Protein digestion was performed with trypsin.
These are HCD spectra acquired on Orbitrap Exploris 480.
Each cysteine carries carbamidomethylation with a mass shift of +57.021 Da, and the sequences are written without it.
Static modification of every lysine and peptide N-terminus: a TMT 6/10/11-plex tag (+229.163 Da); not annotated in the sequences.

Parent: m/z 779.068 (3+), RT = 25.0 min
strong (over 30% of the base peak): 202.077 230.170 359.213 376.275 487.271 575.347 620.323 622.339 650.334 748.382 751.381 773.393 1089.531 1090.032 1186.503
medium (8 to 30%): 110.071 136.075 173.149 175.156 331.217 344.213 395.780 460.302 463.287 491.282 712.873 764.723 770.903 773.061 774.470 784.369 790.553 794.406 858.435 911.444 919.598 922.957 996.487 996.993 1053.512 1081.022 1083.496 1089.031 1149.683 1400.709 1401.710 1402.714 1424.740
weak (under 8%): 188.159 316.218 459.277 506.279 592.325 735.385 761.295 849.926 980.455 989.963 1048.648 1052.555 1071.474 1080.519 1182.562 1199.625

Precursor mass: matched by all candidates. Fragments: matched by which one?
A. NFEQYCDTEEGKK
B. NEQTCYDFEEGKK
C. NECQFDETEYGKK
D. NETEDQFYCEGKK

Candidate A. b and y ion matches: 22 for A, 9 for B, 6 for C and 8 for D.

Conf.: 99%
Annotated peaks: imm(Y) 136.075 | tag ion 230.170 | a1 316.218 | b1 344.213 | y1 376.275 | y3++ 395.780 | y4++ 460.302 | a2 463.287 | b2 491.282 | y6++ 575.347 | a3 592.325 | b3 620.323 | y8++ 712.873 | b4 748.382 | p-H2O+++ 773.061 | p-NH3+++ 773.393 | y3 790.553 | y9++ 794.406 | y10-NH3++ 849.926 | y10++ 858.435 | b5 911.444 | y4 919.598 | y11++ 922.957 | b12++ 980.455 | y12++ 996.487 | y12++ M+1 996.993 | y5 1048.648 | b6 1071.474 | y6 1149.683 | b7 1186.503 | y8 1424.740